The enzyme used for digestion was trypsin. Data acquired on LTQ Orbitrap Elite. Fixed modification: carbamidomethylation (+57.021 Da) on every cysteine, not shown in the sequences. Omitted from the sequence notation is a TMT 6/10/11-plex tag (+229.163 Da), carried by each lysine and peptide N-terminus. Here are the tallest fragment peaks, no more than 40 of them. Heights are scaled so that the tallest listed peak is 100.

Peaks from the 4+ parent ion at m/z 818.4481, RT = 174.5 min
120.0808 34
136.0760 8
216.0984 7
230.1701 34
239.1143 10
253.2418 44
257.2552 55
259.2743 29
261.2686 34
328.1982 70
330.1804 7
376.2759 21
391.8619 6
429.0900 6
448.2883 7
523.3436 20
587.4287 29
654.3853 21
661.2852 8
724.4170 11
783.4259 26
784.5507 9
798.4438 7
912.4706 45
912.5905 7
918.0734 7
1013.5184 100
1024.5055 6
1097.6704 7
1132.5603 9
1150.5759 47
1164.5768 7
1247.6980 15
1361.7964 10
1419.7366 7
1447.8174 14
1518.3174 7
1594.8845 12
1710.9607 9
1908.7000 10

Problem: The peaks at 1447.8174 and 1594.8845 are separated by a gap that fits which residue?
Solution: With a residue mass of 147.0684, phenylalanine (F) matches the gap of 147.0671.

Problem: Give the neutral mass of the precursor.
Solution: That works out to 3269.763 Da: (m/z − 1.00728) × 4.

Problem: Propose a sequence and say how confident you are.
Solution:
1. KPVEGYDISFLVTNVHTEEMFK, 99%

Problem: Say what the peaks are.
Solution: 1013.5184 (y6), 1150.5759 (y7), 912.4706 (y5), 230.1701 (whole tag), 120.0808 (Imm-F), 587.4287 (b1), 783.4259 (y4), 376.2759 (y1), 654.3853 (y3), 523.3436 (y2), 1247.6980 (b7), 1447.8174 (b9), 1594.8845 (b10), 724.4170 (b9^2+), 239.1143 (int(HT)), 1132.5603 (y7-H2O), 661.2852 (int(PVEGYD)), 136.0760 (Imm-Y), 912.5905 (b4), 448.2883 (b4-NH3^2+), 216.0984 (int(TN))

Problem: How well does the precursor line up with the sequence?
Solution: Taking 818.4476 as the calculated m/z, the error equals +0.6 ppm.

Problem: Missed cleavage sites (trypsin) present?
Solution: None.

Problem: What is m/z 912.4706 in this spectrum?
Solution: The signal at m/z 912.4706 corresponds to y5, namely the last 5 residues (EEMFK), charge 1+.

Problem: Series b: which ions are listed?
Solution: b1, b4, b7, b9 and b10.